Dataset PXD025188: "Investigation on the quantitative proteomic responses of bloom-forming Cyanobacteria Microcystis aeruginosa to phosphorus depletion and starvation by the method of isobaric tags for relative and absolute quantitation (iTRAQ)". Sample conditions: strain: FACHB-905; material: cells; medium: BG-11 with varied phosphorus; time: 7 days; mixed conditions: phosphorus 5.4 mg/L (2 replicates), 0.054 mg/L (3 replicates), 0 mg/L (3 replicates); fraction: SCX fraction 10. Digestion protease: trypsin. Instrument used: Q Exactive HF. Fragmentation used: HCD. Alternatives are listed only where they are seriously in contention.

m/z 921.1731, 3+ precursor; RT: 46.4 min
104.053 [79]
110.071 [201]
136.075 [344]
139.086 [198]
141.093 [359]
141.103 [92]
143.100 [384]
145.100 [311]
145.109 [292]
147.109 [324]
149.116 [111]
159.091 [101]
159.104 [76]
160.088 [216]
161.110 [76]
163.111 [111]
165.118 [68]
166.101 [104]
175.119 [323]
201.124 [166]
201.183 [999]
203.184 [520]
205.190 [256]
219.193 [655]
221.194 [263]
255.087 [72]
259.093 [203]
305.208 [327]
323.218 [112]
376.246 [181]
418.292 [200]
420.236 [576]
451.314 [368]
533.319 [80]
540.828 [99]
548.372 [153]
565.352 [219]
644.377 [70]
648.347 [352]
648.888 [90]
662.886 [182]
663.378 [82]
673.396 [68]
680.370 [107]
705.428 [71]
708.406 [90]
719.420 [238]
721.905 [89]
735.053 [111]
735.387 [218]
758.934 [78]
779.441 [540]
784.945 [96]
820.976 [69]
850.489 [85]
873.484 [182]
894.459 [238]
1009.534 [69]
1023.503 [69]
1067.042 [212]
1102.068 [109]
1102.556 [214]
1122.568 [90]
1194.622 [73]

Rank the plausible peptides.
[iTRAQ8plex]-DIDK[iTRAQ8plex]PFLMAVEDVFSITGR
Certainty: 0.99

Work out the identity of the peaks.
104.05 is Imm-M; 175.12 is y1; 305.21 is tag ion; 420.24 is b1; 533.32 is b2; 540.83 is b4^2; 648.35 is b3; 662.89 is b6^2; 680.37 is y6; 719.42 is b7^2; 779.44 is y7; 784.95 is b8^2; 894.46 is y8; 1023.50 is y9; 1122.57 is y10

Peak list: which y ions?
y1, y6, y7, y8, y9 and y10.